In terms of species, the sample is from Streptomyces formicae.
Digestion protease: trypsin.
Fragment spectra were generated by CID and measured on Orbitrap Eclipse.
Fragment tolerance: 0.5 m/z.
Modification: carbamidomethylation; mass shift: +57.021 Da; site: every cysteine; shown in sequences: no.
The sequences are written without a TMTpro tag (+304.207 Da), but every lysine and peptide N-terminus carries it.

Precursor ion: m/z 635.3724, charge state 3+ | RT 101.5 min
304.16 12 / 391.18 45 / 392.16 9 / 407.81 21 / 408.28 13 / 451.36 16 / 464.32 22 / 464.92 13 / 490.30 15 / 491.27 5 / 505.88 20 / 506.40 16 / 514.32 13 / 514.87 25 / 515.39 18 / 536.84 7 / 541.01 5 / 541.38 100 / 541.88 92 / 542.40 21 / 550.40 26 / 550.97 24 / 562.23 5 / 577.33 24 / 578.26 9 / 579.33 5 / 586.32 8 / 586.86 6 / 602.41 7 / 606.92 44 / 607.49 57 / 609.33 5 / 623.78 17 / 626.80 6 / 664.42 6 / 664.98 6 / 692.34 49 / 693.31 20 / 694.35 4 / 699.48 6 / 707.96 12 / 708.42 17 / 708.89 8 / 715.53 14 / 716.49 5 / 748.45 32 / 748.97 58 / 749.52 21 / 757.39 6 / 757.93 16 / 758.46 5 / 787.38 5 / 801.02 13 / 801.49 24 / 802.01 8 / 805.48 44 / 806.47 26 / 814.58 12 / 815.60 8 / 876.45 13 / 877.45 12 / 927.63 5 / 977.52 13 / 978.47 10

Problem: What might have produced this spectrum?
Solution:
1. TPVLVLTALDSVSER, probable
2. TPVIVLTALDSVSER, unlikely

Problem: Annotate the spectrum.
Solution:
541.38 b8-H2O^2+
692.34 y6
391.18 y3
606.92 b9^2+
805.48 y7
748.45 b12-H2O^2+
550.40 b8^2+
806.47 y7 M+1
514.87 b7^2+
577.33 y5
693.31 y6 M+1
505.88 b7-H2O^2+
708.42 b11^2+
490.30 y4
715.53 b4
876.45 y8
801.02 b13^2+
977.52 y9
814.58 b5
304.16 y2
578.26 y5 M+1
392.16 y3 M+1
586.32 y11-H2O^2+
815.60 b5 M+1
602.41 b3
536.84 y10-H2O^2+
757.39 b12^2+
664.42 b10^2+
716.49 b4 M+1
927.63 b6
787.38 y7-H2O
491.27 y4 M+1

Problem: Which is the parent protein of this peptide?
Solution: Tricarboxylate transport transcriptional regulator TctD (KY5_5541c, A0A291QFS0), residues 93 to 107 (shared; other genes: 1).